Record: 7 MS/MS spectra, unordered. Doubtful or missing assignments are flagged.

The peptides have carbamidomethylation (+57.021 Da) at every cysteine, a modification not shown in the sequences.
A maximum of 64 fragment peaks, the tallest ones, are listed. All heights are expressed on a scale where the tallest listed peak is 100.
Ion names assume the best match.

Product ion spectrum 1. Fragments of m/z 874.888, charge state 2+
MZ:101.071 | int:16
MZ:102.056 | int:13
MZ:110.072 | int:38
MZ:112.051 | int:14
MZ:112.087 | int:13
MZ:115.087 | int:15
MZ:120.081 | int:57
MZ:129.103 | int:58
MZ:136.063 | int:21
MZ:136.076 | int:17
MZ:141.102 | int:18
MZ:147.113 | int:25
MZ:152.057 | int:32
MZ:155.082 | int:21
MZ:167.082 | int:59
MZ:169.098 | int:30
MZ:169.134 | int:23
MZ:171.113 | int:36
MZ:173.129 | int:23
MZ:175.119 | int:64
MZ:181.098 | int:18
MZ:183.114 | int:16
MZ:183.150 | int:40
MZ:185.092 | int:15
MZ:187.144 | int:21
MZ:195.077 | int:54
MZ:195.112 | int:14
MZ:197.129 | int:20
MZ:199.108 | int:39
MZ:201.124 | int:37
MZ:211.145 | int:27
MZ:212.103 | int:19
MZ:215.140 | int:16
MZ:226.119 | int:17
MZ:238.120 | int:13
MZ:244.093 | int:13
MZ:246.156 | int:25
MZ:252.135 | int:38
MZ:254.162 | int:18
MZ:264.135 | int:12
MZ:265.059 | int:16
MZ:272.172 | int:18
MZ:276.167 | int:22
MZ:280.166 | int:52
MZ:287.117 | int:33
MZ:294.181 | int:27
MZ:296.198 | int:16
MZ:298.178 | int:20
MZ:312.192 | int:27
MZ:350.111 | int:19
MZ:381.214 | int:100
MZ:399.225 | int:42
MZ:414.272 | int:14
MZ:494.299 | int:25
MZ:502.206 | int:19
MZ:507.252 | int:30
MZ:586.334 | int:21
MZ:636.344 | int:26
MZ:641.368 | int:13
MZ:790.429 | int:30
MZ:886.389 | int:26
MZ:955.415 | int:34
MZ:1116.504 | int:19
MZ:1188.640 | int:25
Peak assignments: {"y2": 287.117, "y4": 502.206, "y8": 886.389, "b2": 199.108, "b3": 312.192, "b4": 399.225, "y9-H3PO4": 955.415, "b2-H2O": 181.098, "b3-H2O": 294.181, "b4-H2O": 381.214, "b5-H2O": 494.299, "a2": 171.113, "int PLS-H2O": 280.166, "int PLS": 298.178, "imm Q": 101.071, "imm H": 110.072}
Leading candidate: TPLSIPSS[Phospho]PGMVSQHM
Chance of being right: 0.85
Alternative assignments: TPLSIPS[Phospho]SPGMVSQHM (0.05)
Too few site-determining ions to place the modification firmly.
Modifications: phosphorylation on S8
Monoisotopic mass: 1747.7674 Da

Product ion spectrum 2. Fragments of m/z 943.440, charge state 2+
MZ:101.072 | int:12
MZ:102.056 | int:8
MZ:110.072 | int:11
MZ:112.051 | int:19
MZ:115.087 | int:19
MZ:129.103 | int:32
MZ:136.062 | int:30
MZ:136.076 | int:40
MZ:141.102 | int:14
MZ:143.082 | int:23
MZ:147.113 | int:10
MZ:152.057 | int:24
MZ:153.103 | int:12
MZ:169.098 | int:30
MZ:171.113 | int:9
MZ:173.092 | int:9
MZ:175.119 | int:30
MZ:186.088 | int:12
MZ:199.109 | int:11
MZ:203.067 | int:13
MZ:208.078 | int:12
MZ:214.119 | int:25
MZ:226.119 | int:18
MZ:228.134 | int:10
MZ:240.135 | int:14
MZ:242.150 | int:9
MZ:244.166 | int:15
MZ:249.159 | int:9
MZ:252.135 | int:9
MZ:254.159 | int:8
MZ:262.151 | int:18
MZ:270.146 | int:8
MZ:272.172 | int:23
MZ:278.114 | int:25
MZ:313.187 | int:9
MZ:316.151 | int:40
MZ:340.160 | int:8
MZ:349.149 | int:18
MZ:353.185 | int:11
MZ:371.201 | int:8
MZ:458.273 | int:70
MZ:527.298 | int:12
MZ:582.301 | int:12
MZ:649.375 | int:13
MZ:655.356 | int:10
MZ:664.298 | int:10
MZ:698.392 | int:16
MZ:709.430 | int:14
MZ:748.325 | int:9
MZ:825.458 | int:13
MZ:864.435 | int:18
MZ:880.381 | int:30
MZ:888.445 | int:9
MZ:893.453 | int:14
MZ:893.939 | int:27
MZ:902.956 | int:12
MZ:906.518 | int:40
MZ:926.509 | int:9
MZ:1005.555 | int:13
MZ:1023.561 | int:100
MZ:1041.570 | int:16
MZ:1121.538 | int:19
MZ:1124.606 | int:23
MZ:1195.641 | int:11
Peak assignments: {"y1": 175.119, "y2": 262.151, "y4": 458.273, "y10": 1121.538, "b2": 203.067, "b3": 316.151, "b6": 664.298, "y5-H3PO4": 527.298, "y6-H3PO4": 655.356, "y8-H3PO4": 825.458, "y9-H3PO4": 926.509, "y10-H3PO4": 1023.561, "y11-H3PO4": 1124.606, "y12-H3PO4": 1195.641, "int ATP-H2O": 252.135, "int ATP": 270.146, "int YNA": 349.149, "imm Q": 101.072, "imm Y": 136.076}
Leading candidate: SDIYNATPTGLQS[Phospho]PVSR
Chance of being right: 0.99
Modifications: phosphorylation on S13
Monoisotopic mass: 1884.8619 Da

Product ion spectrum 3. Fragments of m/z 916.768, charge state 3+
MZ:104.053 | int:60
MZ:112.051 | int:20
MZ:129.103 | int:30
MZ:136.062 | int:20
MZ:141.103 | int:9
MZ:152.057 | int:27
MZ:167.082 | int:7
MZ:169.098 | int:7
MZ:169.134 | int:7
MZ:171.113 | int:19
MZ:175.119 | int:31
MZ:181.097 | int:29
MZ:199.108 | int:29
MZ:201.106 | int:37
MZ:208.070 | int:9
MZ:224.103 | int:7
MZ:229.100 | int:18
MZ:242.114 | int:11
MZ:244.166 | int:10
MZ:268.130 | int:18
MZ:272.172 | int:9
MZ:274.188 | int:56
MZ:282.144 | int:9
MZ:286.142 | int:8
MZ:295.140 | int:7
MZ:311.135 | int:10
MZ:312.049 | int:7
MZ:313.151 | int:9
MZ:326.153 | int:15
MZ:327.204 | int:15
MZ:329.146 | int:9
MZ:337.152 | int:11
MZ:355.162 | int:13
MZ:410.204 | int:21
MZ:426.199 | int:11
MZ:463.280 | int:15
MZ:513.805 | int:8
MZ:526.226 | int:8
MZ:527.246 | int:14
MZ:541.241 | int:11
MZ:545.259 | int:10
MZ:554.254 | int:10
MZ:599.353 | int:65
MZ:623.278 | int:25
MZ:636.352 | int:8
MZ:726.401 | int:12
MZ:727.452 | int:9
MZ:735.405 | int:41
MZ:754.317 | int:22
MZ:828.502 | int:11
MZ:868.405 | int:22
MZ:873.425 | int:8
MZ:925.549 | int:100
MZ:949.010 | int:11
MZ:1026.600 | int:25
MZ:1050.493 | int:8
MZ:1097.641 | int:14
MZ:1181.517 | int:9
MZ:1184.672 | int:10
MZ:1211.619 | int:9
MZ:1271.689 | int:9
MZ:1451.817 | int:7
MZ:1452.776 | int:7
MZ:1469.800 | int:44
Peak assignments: {"y1": 175.119, "y2": 274.188, "y5": 599.353, "y6": 727.452, "y7": 828.502, "y8": 925.549, "y8++": 463.280, "y9": 1026.600, "y9++": 513.805, "y10": 1097.641, "y11": 1184.672, "y12": 1271.689, "y12++": 636.352, "y14": 1469.800, "y14++": 735.405, "y19++": 949.010, "b2": 229.100, "b3": 326.153, "b5": 541.241, "y14-NH3": 1452.776, "y14-H2O++": 726.401, "y25-H3PO4++": 1211.619, "b8-H3PO4": 754.317, "b13-H3PO4": 1181.517, "a2": 201.106, "int PT-CO": 171.113, "int PT-H2O": 181.097, "int PT": 199.108, "int PGS-H2O": 224.103, "int PGS": 242.114, "int PTS-H2O": 268.130, "int PPS": 282.144, "int PTS": 286.142, "int PSQ-H2O": 295.140, "int PSQ": 313.151, "int PTK": 327.204, "int PGSS": 329.146, "int PPSQ": 410.204, "int PTSSAT": 545.259, "imm M": 104.053}
Leading candidate: MPPSQSGS[Phospho]PGSSVPTSSATPTKPVEVR
Chance of being right: 0.70
Alternative assignments: MPPSQS[Phospho]GSPGSSVPTSSATPTKPVEVR (0.25)
Too few site-determining ions to place the modification firmly.

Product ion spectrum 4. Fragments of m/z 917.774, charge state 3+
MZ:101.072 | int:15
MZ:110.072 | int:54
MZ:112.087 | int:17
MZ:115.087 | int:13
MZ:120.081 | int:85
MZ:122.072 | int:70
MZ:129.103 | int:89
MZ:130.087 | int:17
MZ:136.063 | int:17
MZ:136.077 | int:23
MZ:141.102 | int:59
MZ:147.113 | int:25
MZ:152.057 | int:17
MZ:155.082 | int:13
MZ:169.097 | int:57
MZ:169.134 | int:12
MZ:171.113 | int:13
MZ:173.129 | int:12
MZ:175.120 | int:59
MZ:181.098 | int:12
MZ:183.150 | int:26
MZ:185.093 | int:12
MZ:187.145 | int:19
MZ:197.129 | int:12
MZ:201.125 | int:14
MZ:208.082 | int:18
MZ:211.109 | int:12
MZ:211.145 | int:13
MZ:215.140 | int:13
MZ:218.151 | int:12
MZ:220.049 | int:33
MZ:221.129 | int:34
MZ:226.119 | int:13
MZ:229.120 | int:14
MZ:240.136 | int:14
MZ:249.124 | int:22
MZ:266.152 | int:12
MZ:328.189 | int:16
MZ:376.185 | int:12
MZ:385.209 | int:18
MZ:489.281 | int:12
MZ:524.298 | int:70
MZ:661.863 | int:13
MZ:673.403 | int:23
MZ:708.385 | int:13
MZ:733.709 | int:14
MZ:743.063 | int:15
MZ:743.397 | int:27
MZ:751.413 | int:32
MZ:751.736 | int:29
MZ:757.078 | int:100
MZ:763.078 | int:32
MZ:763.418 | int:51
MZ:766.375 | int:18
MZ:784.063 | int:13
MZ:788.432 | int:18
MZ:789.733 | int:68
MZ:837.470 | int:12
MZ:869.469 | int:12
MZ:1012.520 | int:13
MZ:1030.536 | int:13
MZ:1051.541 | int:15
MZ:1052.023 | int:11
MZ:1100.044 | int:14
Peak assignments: {"y1": 175.120, "y5": 489.281, "y7": 673.403, "y8": 788.432, "b2": 249.124, "a2": 221.129, "imm Q": 101.072, "imm H": 110.072, "imm R-NH3": 112.087, "imm F": 120.081}
Leading candidate: TFFM[Oxidation]KSQTHLT[Phospho]TTTELDALAATAR
Chance of being right: 0.20
Alternative assignments: TFFM[Oxidation]KS[Phospho]QTHLTTTTELDALAATAR (0.15); TFFM[Oxidation]KSQTHLTTTT[Phospho]ELDALAATAR (0.15); TFFM[Oxidation]KSQT[Phospho]HLTTTTELDALAATAR (0.10)
Too few site-determining ions to place the modification firmly.

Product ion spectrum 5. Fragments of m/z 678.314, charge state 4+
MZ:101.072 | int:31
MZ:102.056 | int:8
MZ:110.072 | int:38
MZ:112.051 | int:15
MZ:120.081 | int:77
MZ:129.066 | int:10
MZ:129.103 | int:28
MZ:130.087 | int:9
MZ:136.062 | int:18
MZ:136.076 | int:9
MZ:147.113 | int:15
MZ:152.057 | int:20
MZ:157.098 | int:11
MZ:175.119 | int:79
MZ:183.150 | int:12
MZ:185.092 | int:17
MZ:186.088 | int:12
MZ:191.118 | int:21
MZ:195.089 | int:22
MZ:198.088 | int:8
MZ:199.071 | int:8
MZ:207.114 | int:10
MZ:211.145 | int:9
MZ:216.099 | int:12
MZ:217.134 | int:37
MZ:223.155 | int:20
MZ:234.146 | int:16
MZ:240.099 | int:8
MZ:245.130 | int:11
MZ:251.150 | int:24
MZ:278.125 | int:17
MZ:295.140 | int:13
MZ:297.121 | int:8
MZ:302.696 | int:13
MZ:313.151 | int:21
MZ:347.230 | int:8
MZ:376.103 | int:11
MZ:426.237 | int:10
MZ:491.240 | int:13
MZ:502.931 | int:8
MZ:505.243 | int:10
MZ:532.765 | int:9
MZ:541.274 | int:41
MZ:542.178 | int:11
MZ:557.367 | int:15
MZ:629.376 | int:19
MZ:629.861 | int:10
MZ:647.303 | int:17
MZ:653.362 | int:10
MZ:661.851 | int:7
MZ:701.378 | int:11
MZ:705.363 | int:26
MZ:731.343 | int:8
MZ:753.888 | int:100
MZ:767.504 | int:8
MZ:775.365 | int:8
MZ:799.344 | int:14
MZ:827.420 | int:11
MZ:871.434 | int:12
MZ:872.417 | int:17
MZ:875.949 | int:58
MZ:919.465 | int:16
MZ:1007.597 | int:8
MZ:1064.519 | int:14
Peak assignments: {"y1": 175.119, "y4": 505.243, "y6": 731.343, "y9++": 541.274, "y11++": 661.851, "y12++": 705.363, "y13++": 753.888, "y13+++": 502.931, "y14++": 827.420, "y15++": 875.949, "y16++": 919.465, "b2": 195.089, "b3": 376.103, "y9-NH3": 1064.519, "y9-NH3++": 532.765, "b3-H3PO4": 278.125, "b5-H2O": 542.178, "int PS-CO": 157.098, "int LP-CO": 183.150, "int PS": 185.092, "int GQ": 186.088, "int QS-H2O": 198.088, "int LP": 211.145, "int QS": 216.099, "int PF-CO": 217.134, "int PF": 245.130, "int QSP-H2O": 295.140, "int QSP": 313.151, "int PSQL": 426.237, "imm Q": 101.072, "imm E": 102.056, "imm H": 110.072, "imm F": 120.081}
Leading candidate: GHT[Phospho]PSGQQSPFPSQLPPRPETNDR
Chance of being right: 0.98
Modifications: phosphorylation on T3
Monoisotopic mass: 2709.2297 Da

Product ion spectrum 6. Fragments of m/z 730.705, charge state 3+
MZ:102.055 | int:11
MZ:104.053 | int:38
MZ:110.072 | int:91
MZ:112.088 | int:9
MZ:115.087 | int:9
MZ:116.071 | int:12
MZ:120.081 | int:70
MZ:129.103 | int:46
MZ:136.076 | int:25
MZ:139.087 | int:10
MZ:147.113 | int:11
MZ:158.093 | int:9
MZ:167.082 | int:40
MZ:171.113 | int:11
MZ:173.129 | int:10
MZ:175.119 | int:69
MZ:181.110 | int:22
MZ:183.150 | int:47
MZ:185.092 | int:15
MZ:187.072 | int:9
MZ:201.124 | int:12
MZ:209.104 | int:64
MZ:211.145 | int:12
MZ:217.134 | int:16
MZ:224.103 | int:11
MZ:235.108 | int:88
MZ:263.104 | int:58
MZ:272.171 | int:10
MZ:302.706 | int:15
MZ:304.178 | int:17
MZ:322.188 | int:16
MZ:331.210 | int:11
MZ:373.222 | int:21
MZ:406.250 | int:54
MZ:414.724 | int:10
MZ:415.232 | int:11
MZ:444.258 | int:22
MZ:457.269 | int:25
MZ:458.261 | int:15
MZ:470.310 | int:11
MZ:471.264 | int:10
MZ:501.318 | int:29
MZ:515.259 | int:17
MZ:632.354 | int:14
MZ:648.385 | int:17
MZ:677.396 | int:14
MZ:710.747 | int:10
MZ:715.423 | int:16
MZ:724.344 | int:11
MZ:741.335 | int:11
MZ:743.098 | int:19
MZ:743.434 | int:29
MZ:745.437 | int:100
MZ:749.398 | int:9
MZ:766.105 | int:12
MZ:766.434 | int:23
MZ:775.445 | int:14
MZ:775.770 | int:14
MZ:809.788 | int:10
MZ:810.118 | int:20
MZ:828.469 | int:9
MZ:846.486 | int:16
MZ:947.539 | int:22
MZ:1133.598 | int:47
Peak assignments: {"y1": 175.119, "y3": 331.210, "y5": 501.318, "y6": 648.385, "y7": 745.437, "y7++": 373.222, "y8": 846.486, "y9": 947.539, "y11": 1133.598, "b2": 209.104, "b3": 322.188, "y1-NH3": 158.093, "y8-H2O": 828.469, "y8-NH3++": 415.232, "b3-H2O": 304.178, "b4-NH3++": 217.134, "b7-H3PO4": 749.398, "a2": 181.110, "int IG": 171.113, "int PI-CO": 183.150, "int GE": 187.072, "int PI": 211.145, "imm E": 102.055, "imm H": 110.072, "imm R-NH3": 112.088, "imm F": 120.081}
Leading candidate: HAIKETS[Phospho]PIGETTPFGIVGR
Chance of being right: 0.80
Alternative assignments: HAIKET[Phospho]SPIGETTPFGIVGR (0.20)
Too few site-determining ions to place the modification firmly.

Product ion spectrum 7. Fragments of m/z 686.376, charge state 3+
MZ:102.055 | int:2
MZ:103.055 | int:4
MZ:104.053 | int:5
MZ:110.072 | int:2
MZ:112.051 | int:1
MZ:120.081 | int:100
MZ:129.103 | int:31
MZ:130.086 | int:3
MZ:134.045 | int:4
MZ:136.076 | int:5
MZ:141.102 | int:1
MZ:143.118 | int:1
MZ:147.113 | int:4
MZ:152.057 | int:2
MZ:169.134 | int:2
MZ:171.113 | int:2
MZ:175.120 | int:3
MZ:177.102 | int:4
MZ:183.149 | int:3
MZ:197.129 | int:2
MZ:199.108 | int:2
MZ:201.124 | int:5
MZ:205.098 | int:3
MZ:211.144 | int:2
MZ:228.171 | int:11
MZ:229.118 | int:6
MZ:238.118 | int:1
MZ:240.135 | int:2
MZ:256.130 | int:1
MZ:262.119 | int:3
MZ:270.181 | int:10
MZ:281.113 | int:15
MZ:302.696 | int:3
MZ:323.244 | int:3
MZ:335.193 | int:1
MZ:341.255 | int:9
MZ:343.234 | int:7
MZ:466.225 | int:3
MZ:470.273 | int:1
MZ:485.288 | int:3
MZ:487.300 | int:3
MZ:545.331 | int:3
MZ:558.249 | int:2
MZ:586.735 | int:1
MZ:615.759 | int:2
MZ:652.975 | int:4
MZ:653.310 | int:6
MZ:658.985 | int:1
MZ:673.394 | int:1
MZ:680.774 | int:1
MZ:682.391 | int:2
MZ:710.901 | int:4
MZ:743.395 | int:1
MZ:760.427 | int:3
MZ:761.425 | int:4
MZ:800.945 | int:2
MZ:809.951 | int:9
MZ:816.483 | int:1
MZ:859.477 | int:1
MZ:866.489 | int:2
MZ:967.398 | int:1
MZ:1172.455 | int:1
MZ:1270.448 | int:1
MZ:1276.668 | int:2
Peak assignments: {"y1": 147.113, "y3": 343.234, "b2": 228.171, "b3": 341.255, "b5++": 270.181, "y1-H2O": 129.103, "y1-NH3": 130.086, "y14-H3PO4++": 682.391, "y15-H3PO4++": 710.901, "y16-H3PO4++": 761.425, "y17-H3PO4++": 809.951, "y18-H3PO4++": 866.489, "b2-NH3": 211.144, "b3-H2O": 323.244, "int PTG-H2O": 238.118, "int PAA": 240.135, "int PTG": 256.130}
Leading candidate: VKIPTGPAATSRPVS[Phospho]TAPVK
Chance of being right: 0.35
Alternative assignments: VKIPTGPAATS[Phospho]RPVSTAPVK (0.25); VKIPTGPAATSRPVST[Phospho]APVK (0.20); VKIPTGPAAT[Phospho]SRPVSTAPVK (0.10)
Too few site-determining ions to place the modification firmly.

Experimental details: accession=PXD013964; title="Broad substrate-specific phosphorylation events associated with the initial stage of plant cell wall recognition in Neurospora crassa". Sample: Neurospora crassa. Digestion enzyme: trypsin. The mass spectrometer was Q Exactive.